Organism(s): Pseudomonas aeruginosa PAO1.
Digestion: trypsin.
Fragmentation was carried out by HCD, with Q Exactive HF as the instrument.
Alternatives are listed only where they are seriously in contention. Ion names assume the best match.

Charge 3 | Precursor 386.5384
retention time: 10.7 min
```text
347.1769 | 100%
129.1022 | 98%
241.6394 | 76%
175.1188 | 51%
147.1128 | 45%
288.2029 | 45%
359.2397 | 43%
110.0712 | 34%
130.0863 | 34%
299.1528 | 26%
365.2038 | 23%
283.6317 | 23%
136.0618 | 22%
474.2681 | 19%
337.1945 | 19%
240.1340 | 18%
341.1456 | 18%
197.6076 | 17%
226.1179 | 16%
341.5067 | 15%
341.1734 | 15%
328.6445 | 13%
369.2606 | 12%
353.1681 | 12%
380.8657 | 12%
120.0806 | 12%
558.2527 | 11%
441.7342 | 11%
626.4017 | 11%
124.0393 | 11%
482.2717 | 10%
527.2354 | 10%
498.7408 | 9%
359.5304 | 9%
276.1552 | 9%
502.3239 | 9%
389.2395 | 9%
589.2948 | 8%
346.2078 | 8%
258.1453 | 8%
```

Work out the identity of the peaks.
ion	m/z
immonium H	110.0712
y1-H2O	129.1022
y1-NH3	130.0863
y1	147.1128
y2-H2O	258.1453
y2	276.1552
b5++	328.6445
parent-CH4SO+++	365.2038
parent-NH3+++	380.8657
y3	389.2395
y4	502.3239
b4	527.2354

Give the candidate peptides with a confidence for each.
M[+15.9949]KNHEILEK
Certainty: secure
Competing matches: none found

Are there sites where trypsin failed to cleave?
1, C-terminal to K2.

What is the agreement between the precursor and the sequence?
The computed m/z is 386.5376; the error is therefore +2.0 ppm.